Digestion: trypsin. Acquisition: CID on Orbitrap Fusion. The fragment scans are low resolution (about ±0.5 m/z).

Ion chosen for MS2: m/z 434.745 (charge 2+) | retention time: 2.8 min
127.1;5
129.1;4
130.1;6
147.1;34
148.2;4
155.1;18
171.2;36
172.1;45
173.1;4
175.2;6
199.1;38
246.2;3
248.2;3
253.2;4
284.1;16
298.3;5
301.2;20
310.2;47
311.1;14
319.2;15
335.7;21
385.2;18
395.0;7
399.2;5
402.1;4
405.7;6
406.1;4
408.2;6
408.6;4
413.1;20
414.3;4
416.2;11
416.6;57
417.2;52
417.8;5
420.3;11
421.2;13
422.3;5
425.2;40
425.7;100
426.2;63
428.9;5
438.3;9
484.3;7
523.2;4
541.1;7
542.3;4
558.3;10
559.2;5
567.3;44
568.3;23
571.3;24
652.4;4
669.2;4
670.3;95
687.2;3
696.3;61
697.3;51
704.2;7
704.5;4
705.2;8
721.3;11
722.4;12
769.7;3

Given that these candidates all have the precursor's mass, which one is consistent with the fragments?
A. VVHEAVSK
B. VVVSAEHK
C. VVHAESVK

The answer is B. b and y ions with a match: 7 for A, 12 for B and 8 for C.

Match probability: 99%
Fragment assignments:
425.7  p-H2O++
670.3  y6
567.3  b6-H2O
199.1  b2
171.2  a2
147.1  y1
571.3  y5
335.7  y6++
413.1  y3
385.2  b4
284.1  y2
722.4  b7
438.3  b5-H2O
484.3  y4
130.1  y1-NH3
298.3  b3
414.3  y3 13C
652.4  y6-H2O
129.1  y1-H2O